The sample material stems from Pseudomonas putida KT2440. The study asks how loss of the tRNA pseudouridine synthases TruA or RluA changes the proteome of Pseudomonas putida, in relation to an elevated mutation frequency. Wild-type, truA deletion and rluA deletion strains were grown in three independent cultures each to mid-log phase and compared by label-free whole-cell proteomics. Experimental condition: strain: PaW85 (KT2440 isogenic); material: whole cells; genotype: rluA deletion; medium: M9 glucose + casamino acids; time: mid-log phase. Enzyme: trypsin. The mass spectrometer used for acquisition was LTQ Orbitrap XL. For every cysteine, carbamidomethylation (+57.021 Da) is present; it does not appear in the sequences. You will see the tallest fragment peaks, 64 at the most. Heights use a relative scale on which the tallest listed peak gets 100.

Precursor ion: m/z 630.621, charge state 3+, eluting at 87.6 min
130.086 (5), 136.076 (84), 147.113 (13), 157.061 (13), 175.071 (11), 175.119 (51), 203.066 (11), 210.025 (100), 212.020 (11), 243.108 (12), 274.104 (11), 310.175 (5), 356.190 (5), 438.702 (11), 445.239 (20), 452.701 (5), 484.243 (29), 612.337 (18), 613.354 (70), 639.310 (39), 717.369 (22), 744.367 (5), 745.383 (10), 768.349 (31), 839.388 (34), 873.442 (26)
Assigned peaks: y1 147.113; y2 310.175; y6 639.310; y7 768.349; y8 839.388; b2 203.066; b6 744.367; b7^2+ 452.701; y1-17 130.086; a2 175.071; GNA internal 243.108; ESG internal 274.104; immonium Y 136.076
Ranked matches:
#1 SDYKLHCFAESGNAYK (firm)
Modified residues: only the fixed ones
Chemical formula: C83H120N22O27S
Monoisotopic mass: 1888.8414 Da
Intensity explained: 41%
Bonds covered: 8 of 15
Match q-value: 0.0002
Source protein: Glutathione S-transferase family protein (PP_3742, Q88GI1)
Taxon: Pseudomonas putida
Neutral mass: 1888.841 Da
Stretches of unproven order: S1-D2, Y3-H6, S11-A14